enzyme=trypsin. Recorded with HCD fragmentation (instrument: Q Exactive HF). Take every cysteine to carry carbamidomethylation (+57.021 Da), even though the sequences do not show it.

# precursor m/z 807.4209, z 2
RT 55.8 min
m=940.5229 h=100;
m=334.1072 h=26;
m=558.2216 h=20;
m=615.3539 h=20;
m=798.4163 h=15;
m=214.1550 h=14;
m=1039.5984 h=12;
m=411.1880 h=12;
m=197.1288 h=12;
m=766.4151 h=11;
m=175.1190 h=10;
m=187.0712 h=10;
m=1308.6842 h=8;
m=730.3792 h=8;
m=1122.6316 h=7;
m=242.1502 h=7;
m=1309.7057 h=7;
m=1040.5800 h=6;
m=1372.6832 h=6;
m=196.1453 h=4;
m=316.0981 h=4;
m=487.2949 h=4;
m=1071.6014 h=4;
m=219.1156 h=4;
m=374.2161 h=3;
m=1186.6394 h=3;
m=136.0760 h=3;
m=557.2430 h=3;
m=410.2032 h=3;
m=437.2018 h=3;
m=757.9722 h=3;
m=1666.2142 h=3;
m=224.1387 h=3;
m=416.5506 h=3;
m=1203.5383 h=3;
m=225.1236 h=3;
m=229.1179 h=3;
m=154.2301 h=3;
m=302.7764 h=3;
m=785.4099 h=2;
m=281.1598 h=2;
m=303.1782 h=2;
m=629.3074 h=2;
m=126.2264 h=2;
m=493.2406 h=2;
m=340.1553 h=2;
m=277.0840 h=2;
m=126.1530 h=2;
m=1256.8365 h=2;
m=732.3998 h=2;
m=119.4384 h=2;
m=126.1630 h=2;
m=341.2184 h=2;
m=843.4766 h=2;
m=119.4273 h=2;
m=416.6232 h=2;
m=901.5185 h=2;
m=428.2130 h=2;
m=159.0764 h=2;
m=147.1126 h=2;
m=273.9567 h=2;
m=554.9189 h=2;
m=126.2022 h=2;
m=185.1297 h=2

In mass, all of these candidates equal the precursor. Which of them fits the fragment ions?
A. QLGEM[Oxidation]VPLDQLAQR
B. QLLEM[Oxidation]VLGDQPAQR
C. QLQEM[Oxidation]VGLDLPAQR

Option A. Matched ions (b and y): 13 for A, 7 for B and 5 for C.

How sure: near certain
Peak annotations:
| m/z | ion |
|---|---|
| 175.1190 | y1 |
| 303.1782 | y2 |
| 374.2161 | y3 |
| 487.2949 | y4 |
| 615.3539 | y5 |
| 730.3792 | y6 |
| 843.4766 | y7 |
| 940.5229 | y8 |
| 1039.5984 | y9 |
| 1186.6394 | y10 |
| 1372.6832 | y12 |
| 242.1502 | b2 |
| 428.2130 | b4 |
| 1122.6316 | y10-CH4SO |
| 1308.6842 | y12-CH4SO |
| 224.1387 | b2-H2O |
| 225.1236 | b2-NH3 |
| 281.1598 | b3-H2O |
| 410.2032 | b4-H2O |
| 411.1880 | b4-NH3 |
| 557.2430 | b5-H2O |
| 558.2216 | b5-NH3 |
| 214.1550 | a2 |
| 798.4163 | precursor-H2O^2 |
| 159.0764 | internal GE-CO |
| 185.1297 | internal LA |
| 187.0712 | internal GE |
| 197.1288 | internal VP |
| 229.1179 | internal LD |
| 277.0840 | internal EM[Oxidation] |
| 316.0981 | internal GEM[Oxidation]-H2O |
| 334.1072 | internal GEM[Oxidation] |